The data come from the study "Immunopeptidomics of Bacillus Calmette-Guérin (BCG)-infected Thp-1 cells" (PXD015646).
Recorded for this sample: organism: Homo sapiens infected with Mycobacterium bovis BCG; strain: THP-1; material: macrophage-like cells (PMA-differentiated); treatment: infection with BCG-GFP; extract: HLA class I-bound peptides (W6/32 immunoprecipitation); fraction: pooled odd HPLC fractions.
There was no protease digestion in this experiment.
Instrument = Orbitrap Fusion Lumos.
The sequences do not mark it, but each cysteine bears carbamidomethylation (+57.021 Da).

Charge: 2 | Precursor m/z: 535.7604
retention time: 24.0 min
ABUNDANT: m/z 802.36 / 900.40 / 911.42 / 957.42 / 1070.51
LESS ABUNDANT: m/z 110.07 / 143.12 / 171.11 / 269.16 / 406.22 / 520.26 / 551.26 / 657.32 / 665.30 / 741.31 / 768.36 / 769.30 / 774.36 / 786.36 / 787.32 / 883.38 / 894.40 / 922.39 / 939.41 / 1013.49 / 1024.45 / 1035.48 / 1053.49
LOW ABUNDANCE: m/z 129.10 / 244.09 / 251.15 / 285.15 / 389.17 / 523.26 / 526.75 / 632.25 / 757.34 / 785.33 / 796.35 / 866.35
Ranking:
1. GLNEHNHHL (confidence 99%)
Modified residues: none; Formula: C45H67N17O14; Mass error: +0.8 ppm; Backbone bonds with an ion: 8 of 8; Protein: C-terminal-binding protein 1 (CTBP1, Q13363); Neutral mass: 1069.506 Da; Stretches of unproven order: none
Ions assigned:
immonium H: 110.07
a2: 143.12
b2: 171.11
internal NE: 244.09
y2-H2O: 251.15
y2: 269.16
b3: 285.15
internal HNH: 389.17
y3: 406.22
y4: 520.26
a5: 523.26
prec-H2O(2+): 526.75
b5: 551.26
y5: 657.32
b6: 665.30
y6-H2O: 768.36
a7: 774.36
b7-NH3: 785.33
y6: 786.36
b7: 802.36
y7-NH3: 883.38
y7: 900.40
a8: 911.42
b8-NH3: 922.39
b8: 939.41
y8: 1013.49
prec: 1070.51